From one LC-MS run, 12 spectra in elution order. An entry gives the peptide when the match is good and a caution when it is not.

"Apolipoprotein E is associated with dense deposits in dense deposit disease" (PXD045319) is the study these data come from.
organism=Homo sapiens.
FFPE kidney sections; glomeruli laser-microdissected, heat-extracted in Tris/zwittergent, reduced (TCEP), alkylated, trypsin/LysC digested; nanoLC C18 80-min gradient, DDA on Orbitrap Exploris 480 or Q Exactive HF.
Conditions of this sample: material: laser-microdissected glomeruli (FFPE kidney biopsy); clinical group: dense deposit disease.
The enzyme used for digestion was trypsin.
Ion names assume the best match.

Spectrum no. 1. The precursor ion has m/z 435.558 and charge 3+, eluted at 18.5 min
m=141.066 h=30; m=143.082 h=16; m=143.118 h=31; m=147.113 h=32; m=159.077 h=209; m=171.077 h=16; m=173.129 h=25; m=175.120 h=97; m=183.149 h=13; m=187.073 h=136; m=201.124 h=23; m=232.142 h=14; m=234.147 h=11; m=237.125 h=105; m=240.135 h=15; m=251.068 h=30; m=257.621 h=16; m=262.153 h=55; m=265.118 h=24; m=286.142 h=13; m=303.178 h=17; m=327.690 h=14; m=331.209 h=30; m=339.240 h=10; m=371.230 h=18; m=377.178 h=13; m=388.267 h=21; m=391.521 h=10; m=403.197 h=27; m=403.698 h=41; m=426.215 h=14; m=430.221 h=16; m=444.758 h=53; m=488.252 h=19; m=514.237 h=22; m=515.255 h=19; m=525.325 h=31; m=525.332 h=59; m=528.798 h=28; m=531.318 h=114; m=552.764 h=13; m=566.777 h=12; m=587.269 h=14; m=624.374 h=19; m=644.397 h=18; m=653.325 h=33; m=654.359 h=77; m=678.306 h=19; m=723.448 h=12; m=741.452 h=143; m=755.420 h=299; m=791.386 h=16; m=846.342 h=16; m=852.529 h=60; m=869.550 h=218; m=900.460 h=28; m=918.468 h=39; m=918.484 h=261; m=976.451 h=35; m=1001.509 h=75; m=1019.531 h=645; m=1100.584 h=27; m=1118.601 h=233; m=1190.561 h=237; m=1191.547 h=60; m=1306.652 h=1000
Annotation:
175.120 y(1)+
388.267 y(3)+
525.325 y(4)+
327.690 y(5)++
755.420 y(6)+
918.484 y(7)+
1019.531 y(8)+
1118.601 y(9)+
187.073 b(2)+
286.142 b(3)+
1100.584 y(9)-H2O+
159.077 a(2)+
173.129 internal VT-CO
201.124 internal VT
237.125 internal TY-CO
265.118 internal TY
Proposed peptide: DAVTYTEHAK(+14.02)R (fairly high)

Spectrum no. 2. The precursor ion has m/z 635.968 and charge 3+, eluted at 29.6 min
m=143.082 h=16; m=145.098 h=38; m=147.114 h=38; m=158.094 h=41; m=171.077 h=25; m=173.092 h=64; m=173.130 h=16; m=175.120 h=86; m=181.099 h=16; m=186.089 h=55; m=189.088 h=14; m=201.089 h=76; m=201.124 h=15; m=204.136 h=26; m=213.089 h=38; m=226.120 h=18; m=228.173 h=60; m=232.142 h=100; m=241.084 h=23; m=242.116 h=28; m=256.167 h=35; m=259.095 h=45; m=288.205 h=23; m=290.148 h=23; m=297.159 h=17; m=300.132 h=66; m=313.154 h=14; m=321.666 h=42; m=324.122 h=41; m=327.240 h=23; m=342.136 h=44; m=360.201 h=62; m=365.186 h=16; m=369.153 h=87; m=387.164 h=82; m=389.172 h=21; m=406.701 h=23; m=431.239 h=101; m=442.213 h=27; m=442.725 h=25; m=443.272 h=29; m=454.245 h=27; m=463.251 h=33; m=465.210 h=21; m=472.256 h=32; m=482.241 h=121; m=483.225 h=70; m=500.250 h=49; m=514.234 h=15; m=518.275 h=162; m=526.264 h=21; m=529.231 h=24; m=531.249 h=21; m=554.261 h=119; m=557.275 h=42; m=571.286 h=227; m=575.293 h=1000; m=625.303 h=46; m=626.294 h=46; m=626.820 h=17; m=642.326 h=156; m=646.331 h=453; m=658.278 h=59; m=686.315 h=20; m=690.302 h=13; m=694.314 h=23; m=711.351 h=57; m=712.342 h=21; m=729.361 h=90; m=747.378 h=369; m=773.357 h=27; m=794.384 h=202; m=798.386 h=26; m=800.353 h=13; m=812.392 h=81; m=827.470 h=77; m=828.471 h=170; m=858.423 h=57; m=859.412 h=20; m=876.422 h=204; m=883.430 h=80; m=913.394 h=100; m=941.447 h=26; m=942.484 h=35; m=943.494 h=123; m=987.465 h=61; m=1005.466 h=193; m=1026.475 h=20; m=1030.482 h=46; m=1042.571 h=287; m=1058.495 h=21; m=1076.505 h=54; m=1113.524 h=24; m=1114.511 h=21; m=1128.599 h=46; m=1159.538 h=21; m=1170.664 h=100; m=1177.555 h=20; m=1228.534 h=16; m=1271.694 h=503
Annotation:
175.120 y(1)+
232.142 y(2)+
360.201 y(3)+
431.239 y(4)+
518.275 y(5)+
575.293 y(6)+
646.331 y(7)+
747.378 y(8)+
876.422 y(9)+
1005.466 y(10)+
1076.505 y(11)+
1177.555 y(12)+
186.089 b(2)+
300.132 b(3)+
387.164 b(4)+
500.250 b(5)+
571.286 b(6)+
642.326 b(7)+
729.361 b(8)+
1030.482 b(11)+
1159.538 b(12)+
365.186 y(8)-H2O++
987.465 y(10)-H2O+
1058.495 y(11)-H2O+
369.153 b(4)-H2O+
482.241 b(5)-H2O+
483.225 b(5)-NH3+
554.261 b(6)-NH3+
625.303 b(7)-NH3+
711.351 b(8)-H2O+
812.392 b(9)-H2O+
883.430 b(10)-H2O+
158.094 a(2)+
472.256 a(5)+
143.082 internal AA
145.098 internal TA-CO
171.077 internal ST-H2O
173.092 internal TA
173.130 internal SL-CO
189.088 internal ST
201.089 internal AE
201.124 internal SL
241.084 internal EE-H2O
256.167 internal LAA
259.095 internal EE
389.172 internal STAE
Proposed peptide: (+57.02)-AGNSLAASTAEETAGSAQGR (medium)

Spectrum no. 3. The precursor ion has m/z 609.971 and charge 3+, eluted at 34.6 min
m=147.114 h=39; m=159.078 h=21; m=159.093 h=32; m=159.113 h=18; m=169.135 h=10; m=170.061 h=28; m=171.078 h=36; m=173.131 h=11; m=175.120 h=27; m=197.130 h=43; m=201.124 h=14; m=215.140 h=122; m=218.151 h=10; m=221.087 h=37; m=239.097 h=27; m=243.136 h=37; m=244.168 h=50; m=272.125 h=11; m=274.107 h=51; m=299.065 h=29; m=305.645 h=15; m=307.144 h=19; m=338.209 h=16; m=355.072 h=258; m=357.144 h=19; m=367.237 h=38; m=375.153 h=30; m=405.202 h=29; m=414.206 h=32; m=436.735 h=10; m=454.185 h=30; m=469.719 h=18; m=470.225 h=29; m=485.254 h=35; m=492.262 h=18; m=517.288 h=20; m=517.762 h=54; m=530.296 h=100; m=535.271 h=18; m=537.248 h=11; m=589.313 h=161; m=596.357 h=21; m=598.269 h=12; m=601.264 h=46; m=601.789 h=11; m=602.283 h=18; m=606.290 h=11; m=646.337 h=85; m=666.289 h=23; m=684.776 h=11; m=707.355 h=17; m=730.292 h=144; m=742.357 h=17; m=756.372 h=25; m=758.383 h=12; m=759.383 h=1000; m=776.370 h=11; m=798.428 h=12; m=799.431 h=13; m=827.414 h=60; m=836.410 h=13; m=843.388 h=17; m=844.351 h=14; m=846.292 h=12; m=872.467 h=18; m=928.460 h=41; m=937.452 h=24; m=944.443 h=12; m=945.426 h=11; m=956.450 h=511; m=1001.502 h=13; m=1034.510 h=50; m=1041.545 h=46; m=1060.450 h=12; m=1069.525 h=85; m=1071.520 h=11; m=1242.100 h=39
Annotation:
175.120 y(1)+
492.262 y(4)+
589.313 y(5)+
646.337 y(6)+
759.383 y(7)+
872.467 y(8)+
436.735 y(8)++
1001.502 y(9)+
485.254 b(5)+
756.372 b(8)+
827.414 b(9)+
414.206 b(9)++
956.450 b(10)+
1069.525 b(11)+
535.271 b(11)++
742.357 y(7)-NH3+
405.202 b(9)-H2O++
469.719 b(10)-H2O++
928.460 a(10)+
1041.545 a(11)+
159.078 internal GT
171.078 internal P(+15.99)G
215.140 internal EI-CO
243.136 internal EI
272.125 internal P(+15.99)GT
Proposed peptide: GRP(+15.99)GTP(+15.99)GTAEIP(+15.99)GPP(+15.99)GFR (medium)

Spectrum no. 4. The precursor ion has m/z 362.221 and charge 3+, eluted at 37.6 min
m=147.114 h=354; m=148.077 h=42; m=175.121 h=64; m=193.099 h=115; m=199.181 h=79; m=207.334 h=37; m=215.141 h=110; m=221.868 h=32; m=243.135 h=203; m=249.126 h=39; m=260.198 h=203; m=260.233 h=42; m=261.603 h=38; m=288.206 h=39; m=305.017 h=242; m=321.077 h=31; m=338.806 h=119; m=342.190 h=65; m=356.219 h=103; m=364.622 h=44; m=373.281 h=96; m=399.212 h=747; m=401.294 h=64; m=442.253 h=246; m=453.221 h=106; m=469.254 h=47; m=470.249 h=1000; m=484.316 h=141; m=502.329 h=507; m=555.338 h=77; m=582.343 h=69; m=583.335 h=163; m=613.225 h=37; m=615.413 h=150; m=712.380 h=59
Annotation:
147.114 y(1)+
260.198 y(2)+
373.281 y(3)+
502.329 y(4)+
615.413 y(5)+
342.190 b(2)+
399.212 b(3)+
470.249 b(4)+
583.335 b(5)+
712.380 b(6)+
484.316 y(4)-H2O+
453.221 b(4)-NH3+
442.253 a(4)+
555.338 a(5)+
356.219 precursor-H2O+++
215.141 internal LE-CO
243.135 internal LE
Proposed peptide: (+57.02)-RQGALELIK (medium)

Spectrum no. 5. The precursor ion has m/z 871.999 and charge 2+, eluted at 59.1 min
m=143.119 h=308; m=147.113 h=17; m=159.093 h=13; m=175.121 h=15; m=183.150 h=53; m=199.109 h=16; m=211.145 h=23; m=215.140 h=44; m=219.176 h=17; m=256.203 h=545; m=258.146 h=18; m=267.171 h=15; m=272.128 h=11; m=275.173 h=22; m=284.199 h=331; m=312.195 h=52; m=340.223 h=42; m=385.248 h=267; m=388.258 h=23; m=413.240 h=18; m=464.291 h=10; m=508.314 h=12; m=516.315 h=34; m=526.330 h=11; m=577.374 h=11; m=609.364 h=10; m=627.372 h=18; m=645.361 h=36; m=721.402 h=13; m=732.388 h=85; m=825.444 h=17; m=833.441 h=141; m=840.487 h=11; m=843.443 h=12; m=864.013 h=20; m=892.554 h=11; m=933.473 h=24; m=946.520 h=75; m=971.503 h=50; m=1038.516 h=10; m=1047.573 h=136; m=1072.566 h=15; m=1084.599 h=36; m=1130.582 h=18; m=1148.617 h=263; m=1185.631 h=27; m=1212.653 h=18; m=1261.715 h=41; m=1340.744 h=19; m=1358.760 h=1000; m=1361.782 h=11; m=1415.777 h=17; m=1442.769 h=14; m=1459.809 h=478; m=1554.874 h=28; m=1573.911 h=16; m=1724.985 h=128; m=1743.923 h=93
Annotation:
147.113 y(1)+
275.173 y(2)+
388.258 y(3)+
516.315 y(4)+
645.361 y(5)+
732.388 y(6)+
833.441 y(7)+
946.520 y(8)+
1047.573 y(9)+
1148.617 y(10)+
1261.715 y(11)+
1358.760 y(12)+
1459.809 y(13)+
284.199 b(2)+
385.248 b(3)+
258.146 y(2)-NH3+
1340.744 y(12)-H2O+
721.402 y(13)-H2O++
1554.874 y(14)-H2O+
464.291 b(4)-H2O+
577.374 b(5)-H2O+
892.554 b(8)-H2O+
143.119 a(1)+
256.203 a(2)+
183.150 internal PI-CO
199.109 internal TP
211.145 internal PI
215.140 internal LT
312.195 internal LTP
413.240 internal TPIT
526.330 internal PITTL
627.372 internal PITTLT
Proposed peptide: (+57.02)-LLTPITTLTSEQIQK (medium)

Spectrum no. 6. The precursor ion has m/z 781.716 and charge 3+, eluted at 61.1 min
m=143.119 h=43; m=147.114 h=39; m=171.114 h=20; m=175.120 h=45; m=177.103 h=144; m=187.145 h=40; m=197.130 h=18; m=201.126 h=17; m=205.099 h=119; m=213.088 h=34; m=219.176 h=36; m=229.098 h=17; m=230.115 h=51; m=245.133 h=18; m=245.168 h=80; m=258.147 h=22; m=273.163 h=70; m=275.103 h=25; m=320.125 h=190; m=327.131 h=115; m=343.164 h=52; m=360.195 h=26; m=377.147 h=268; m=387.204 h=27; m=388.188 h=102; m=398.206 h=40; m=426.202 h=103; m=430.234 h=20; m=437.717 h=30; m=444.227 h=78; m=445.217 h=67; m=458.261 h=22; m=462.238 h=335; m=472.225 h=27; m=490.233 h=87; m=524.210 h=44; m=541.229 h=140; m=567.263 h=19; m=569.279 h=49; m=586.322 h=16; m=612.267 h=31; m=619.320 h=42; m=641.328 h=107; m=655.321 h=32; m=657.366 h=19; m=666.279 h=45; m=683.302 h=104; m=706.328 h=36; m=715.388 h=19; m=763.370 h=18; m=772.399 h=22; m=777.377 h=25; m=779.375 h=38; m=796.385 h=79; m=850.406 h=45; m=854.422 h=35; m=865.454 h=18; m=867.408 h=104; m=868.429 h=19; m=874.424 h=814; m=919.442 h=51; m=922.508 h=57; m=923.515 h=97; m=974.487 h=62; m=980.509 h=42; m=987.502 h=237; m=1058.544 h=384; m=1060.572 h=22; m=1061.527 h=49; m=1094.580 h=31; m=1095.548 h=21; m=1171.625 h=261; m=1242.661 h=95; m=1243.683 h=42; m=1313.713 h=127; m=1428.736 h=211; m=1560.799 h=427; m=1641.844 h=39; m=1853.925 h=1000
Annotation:
175.120 y(1)+
569.279 y(5)+
706.328 y(6)+
777.377 y(7)+
874.424 y(8)+
437.717 y(8)++
987.502 y(9)+
1058.544 y(10)+
1171.625 y(11)+
586.322 y(11)++
1242.661 y(12)+
1313.713 y(13)+
657.366 y(13)++
1428.736 y(14)+
1641.844 y(16)+
1853.925 y(18)+
205.099 b(2)+
320.125 b(3)+
377.147 b(4)+
490.233 b(5)+
1061.527 y(21)-NH3++
472.225 b(5)-H2O+
177.103 a(2)+
462.238 a(5)+
143.119 internal GI-CO
171.114 internal GI
213.088 internal PD
327.131 internal PDN
426.202 internal PDNV
541.229 internal PDNVD
612.267 internal PDNVDA
Proposed peptide: GFDGIPDNVDAALALPAHSYSGR (high)

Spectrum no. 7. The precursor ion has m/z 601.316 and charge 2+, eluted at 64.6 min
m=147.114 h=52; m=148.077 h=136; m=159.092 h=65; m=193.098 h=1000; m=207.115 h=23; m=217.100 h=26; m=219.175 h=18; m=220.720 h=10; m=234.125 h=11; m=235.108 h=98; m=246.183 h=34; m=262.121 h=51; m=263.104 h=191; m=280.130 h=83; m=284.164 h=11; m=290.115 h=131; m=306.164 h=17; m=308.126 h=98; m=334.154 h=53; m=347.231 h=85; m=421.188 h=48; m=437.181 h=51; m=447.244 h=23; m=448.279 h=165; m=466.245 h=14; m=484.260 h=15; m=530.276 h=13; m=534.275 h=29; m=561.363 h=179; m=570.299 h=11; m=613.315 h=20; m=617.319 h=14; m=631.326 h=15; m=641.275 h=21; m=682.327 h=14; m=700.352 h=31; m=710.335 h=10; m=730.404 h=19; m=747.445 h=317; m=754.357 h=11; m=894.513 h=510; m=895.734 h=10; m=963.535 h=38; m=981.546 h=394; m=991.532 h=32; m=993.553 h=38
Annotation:
147.114 y(1)+
246.183 y(2)+
347.231 y(3)+
448.279 y(4)+
561.363 y(5)+
747.445 y(6)+
894.513 y(7)+
981.546 y(8)+
308.126 b(2)+
641.275 b(4)+
754.357 b(5)+
963.535 y(8)-H2O+
290.115 b(2)-H2O+
437.181 b(3)-H2O+
193.098 a(1)+
280.130 a(2)+
207.115 internal SF-CO
217.100 internal SF-H2O
235.108 internal SF
306.164 internal FW-CO
334.154 internal FW
421.188 internal SFW
447.244 internal FWL
534.275 internal SFWL
159.092 immonium W
Proposed peptide: (+57.02)-YSFWLTTVK (fairly high)

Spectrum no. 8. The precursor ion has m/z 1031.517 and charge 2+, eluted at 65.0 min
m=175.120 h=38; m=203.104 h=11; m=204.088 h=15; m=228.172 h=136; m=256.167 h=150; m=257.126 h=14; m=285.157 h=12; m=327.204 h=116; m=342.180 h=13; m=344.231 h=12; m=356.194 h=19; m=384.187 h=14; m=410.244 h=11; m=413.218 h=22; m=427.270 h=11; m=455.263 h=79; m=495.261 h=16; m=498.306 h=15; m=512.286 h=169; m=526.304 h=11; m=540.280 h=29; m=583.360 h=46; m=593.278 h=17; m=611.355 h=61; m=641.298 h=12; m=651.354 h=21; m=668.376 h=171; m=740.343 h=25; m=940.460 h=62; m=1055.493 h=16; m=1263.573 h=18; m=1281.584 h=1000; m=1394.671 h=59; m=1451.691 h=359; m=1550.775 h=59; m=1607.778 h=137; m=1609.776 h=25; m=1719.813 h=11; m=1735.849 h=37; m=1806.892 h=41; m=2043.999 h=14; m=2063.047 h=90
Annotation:
175.120 y(1)+
593.278 y(5)+
740.343 y(6)+
940.460 y(8)+
1055.493 y(9)+
1281.584 y(11)+
641.298 y(11)++
1394.671 y(12)+
1451.691 y(13)+
1550.775 y(14)+
1607.778 y(15)+
1735.849 y(16)+
1806.892 y(17)+
256.167 b(2)+
327.204 b(3)+
455.263 b(4)+
512.286 b(5)+
611.355 b(6)+
668.376 b(7)+
1263.573 y(11)-H2O+
495.261 b(5)-NH3+
651.354 b(7)-NH3+
228.172 a(2)+
427.270 a(4)+
583.360 a(6)+
257.126 internal AQG
285.157 internal QGV
342.180 internal QGVG
356.194 internal VAQG
Proposed peptide: (+57.02)-VVAQGVGIPEDSIFTMADR (medium)

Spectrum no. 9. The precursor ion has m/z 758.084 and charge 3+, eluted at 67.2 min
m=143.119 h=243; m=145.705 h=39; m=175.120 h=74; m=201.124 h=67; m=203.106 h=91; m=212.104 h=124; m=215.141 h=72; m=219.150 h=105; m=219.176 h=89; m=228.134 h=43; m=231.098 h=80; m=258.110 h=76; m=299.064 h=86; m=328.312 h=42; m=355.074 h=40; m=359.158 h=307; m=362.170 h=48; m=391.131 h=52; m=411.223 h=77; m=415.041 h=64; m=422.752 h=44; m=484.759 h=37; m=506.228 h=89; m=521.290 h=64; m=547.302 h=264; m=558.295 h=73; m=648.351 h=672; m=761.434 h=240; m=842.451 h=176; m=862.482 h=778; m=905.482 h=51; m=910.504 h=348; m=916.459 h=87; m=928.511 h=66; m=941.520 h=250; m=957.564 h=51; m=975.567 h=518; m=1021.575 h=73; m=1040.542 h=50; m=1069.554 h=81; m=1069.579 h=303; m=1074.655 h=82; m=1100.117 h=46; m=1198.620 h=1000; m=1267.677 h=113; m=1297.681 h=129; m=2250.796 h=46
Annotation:
175.120 y(1)+
547.302 y(4)+
648.351 y(5)+
761.434 y(6)+
862.482 y(7)+
975.567 y(8)+
1021.575 y(17)++
231.098 b(2)+
391.131 b(3)+
842.451 b(7)+
941.520 b(8)+
1069.579 b(9)+
1198.620 b(10)+
1297.681 b(11)+
957.564 y(8)-H2O+
203.106 a(2)+
215.141 internal LT
228.134 internal VQ
258.110 internal QE
Proposed peptide: TEC(+57.02)IK(+14.02)PVVQEVLTITPFQR (fairly high)

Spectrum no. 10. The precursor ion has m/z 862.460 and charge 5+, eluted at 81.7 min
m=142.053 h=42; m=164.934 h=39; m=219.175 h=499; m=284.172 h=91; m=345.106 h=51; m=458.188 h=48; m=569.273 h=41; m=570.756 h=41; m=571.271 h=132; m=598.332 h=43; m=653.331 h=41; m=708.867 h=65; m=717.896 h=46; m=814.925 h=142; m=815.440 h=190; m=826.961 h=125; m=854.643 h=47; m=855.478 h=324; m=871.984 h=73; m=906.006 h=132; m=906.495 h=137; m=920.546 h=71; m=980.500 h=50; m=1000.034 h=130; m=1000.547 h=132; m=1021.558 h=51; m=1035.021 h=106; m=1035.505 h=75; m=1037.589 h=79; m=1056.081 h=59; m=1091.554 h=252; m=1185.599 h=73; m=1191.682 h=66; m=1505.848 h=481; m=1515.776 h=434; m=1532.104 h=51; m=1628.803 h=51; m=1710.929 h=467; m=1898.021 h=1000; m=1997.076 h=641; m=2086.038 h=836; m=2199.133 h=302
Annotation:
284.172 y(2)+
920.546 y(8)+
1191.682 y(11)+
1505.848 y(15)+
826.961 y(16)++
855.478 y(17)++
906.006 y(18)++
1898.021 y(19)+
1997.076 y(20)+
1515.776 b(13)+
814.925 b(14)++
2086.038 b(18)+
2199.133 b(19)+
1035.021 b(18)-NH3++
1091.554 b(19)-NH3++
345.106 internal NDD
458.188 internal LNDD
Proposed peptide: MTDK(+27.99)NFLGRPVEVLLNDDLIVSTGFGSGLATVHVTTVVHK (very low)

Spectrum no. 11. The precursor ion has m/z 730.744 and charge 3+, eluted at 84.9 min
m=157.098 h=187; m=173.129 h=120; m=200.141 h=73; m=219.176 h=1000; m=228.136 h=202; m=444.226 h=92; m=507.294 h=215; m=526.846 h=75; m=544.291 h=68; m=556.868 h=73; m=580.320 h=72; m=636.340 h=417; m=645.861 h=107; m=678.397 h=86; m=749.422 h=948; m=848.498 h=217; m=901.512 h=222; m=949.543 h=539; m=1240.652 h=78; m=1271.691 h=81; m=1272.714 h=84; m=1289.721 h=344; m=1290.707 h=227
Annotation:
507.294 y(4)+
636.340 y(5)+
749.422 y(6)+
848.498 y(7)+
949.543 y(8)+
1289.721 y(12)+
157.098 b(2)+
228.136 b(3)+
901.512 b(9)+
1271.691 y(12)-H2O+
444.226 b(5)-H2O+
200.141 a(3)+
Proposed peptide: GVASFVLNLPSGVTVLEFNVK (fairly high)

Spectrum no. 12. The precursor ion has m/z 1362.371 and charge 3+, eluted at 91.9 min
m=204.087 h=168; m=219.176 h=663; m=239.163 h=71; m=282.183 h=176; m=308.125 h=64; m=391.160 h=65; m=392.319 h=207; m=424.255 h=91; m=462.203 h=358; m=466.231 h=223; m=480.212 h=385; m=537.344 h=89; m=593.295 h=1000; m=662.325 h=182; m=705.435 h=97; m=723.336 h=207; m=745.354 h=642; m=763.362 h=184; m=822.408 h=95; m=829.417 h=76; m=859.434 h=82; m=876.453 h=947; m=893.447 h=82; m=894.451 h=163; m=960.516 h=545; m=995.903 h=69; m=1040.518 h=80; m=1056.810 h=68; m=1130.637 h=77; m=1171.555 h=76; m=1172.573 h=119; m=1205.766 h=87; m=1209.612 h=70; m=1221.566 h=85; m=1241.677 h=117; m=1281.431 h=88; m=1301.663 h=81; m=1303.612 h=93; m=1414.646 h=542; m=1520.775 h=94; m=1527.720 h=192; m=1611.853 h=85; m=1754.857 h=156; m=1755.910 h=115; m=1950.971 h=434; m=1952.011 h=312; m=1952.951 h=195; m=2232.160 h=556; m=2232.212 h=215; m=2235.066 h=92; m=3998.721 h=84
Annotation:
466.231 y(4)+
723.336 y(6)+
822.408 y(7)+
893.447 y(8)+
1040.518 y(9)+
1171.555 y(10)+
1414.646 y(12)+
1527.720 y(13)+
1754.857 y(16)+
308.125 b(2)+
480.212 b(4)+
593.295 b(5)+
894.451 b(8)+
1950.971 b(18)+
2232.160 b(21)+
391.160 b(3)-H2O+
462.203 b(4)-H2O+
662.325 b(6)-H2O+
763.362 b(7)-H2O+
876.453 b(8)-H2O+
282.183 internal PLA
424.255 internal PVGGI
537.344 internal PVGGII
Proposed peptide: (+57.02)-SYTAISTIPETVGYSLLPLAPVGGIIGWMFAVEQDGFK (low)